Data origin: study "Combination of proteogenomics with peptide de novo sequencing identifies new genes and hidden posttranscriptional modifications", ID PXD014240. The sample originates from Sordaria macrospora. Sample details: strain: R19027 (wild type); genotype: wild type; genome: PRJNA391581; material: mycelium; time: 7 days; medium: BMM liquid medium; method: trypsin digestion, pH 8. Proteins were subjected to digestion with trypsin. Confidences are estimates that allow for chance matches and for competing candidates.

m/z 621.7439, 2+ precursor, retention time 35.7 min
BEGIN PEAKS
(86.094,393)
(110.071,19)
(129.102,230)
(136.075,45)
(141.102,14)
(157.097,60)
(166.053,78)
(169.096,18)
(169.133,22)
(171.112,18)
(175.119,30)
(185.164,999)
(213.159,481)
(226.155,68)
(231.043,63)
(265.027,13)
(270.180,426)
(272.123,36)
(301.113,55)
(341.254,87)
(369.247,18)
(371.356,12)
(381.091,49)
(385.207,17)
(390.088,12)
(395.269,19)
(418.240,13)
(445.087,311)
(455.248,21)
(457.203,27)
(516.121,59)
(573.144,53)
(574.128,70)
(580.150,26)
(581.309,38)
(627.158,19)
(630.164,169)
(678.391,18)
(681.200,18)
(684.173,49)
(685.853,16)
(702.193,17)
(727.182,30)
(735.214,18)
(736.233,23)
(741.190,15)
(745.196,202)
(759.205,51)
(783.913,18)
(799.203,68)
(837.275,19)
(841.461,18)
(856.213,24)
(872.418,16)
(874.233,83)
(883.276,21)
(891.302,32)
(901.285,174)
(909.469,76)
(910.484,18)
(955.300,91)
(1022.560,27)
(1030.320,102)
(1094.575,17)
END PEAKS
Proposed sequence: VLGVDGGAC[Glutathione]M[Oxidation] (0.90)
Formula: C47H79N13O20S3; Calculated mass: 1241.4726 Da; Precursor mass error: +0.5 ppm; Intensity explained: 64%; Cleavages seen: 7 of 9; Neutral mass: 1241.473 Da; Order not fixed by the main ion series: V1-L2, G7-A8
Labelled peaks: 86.094 = L/I immonium, 129.102 = internal-GV-CO, 157.097 = internal-GV, 166.053 = y1, 171.112 = internal-LG, 185.164 = a2, 213.159 = b2, 270.180 = b3, 272.123 = internal-GVD, 301.113 = internal-DGGA, 341.254 = a4, 369.247 = b4, 385.207 = internal-LGVD, 574.128 = y2, 627.158 = y3-H2O, 684.173 = y4-H2O, 702.193 = y4, 759.205 = y5, 856.213 = y6-H2O, 874.233 = y6, 955.300 = y7-H2O, 1030.320 = y8